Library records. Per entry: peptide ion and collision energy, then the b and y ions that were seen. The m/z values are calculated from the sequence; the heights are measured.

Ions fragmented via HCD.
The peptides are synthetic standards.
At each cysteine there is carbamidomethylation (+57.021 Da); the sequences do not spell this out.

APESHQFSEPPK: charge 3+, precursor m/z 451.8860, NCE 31
147.113;17 [y1] 169.097;9 [b2] 244.166;30 [y2] 341.218;100 [y3] 485.243;8 [y8(2+)]
528.759;12 [y9(2+)] 557.293;18 [y5] 593.280;12 [y10(2+)] 641.807;15 [y11(2+)] 704.361;19 [y6]
832.420;8 [y7] 1056.511;5 [y9]

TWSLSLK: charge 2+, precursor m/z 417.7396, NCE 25
147.113;3 [y1] 260.197;3 [y2] 274.176;1 [y5(2+)] 288.134;22 [b2] 347.229;7 [y3]
367.216;3 [y6(2+)] 375.166;1 [b3] 460.313;4 [y4] 488.250;1 [b4] 547.345;100 [y5]
575.282;1 [b5] 733.424;12 [y6]

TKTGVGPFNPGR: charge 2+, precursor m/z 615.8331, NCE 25
230.150;63 [b2] 329.193;18 [y3] 331.198;16 [b3] 388.219;6 [b4] 443.236;3 [y4]
487.287;36 [b5] 501.262;9 [y10(2+)] 544.309;13 [b6] 565.309;14 [y11(2+)] 687.357;32 [y6]
744.379;86 [y7] 788.430;3 [b8] 843.447;12 [y8] 900.469;39 [y9] 902.473;12 [b9]
1001.516;100 [y10]

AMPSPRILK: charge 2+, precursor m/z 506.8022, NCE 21
147.113;1 [y1] 203.085;8 [b2] 260.197;1 [y2] 300.138;1 [b3] 387.170;1 [b4]
405.763;100 [y7(2+)] 471.284;3 [y8(2+)] 626.435;3 [y5] 713.467;1 [y6] 810.520;30 [y7]
866.492;1 [b8]

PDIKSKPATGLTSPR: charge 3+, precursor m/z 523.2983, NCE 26
175.119;7 [y1] 213.087;69 [b2] 272.172;12 [y2] 326.171;27 [b3] 359.204;28 [y3]
383.727;6 [b7(2+)] 419.245;34 [b8(2+)] 450.251;33 [y9(2+)] 454.266;5 [b4] 460.251;40 [y4]
469.769;34 [b9(2+)] 498.280;18 [b10(2+)] 554.822;36 [b11(2+)] 557.814;40 [y11(2+)] 605.346;7 [b12(2+)]
621.862;53 [y12(2+)] 630.357;37 [y6] 669.393;10 [b6] 678.404;100 [y13(2+)] 731.405;17 [y7]
735.917;32 [y14(2+)] 899.495;11 [y9]

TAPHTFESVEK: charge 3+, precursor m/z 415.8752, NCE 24
147.113;5 [y1] 173.092;20 [b2] 276.155;1 [y2] 407.204;4 [b4] 462.256;4 [y4]
488.740;16 [y8(2+)] 537.267;100 [y9(2+)] 572.785;11 [y10(2+)] 591.298;3 [y5] 738.367;3 [y6]
839.415;8 [y7] 976.473;1 [y8]

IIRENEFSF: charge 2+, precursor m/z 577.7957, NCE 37
166.086;69 [y1] 227.175;3 [b2] 253.118;38 [y2] 313.685;1 [b5(2+)] 378.206;2 [b6(2+)]
383.277;6 [b3] 400.187;2 [y3] 512.319;3 [b4] 529.229;5 [y4] 626.362;19 [b5]
755.405;100 [b6] 902.473;23 [b7] 928.416;6 [y7] 989.505;11 [b8] 1041.500;4 [y8]

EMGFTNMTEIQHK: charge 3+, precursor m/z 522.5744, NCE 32
147.113;31 [y1] 284.172;50 [y2] 412.230;18 [y3] 443.726;18 [y7(2+)] 500.748;16 [y8(2+)]
525.314;37 [y4] 551.271;51 [y9(2+)] 624.806;7 [y10(2+)] 653.316;34 [y11(2+)] 654.357;51 [y5]
755.405;100 [y6] 886.445;56 [y7] 1000.488;29 [y8] 1101.536;19 [y9]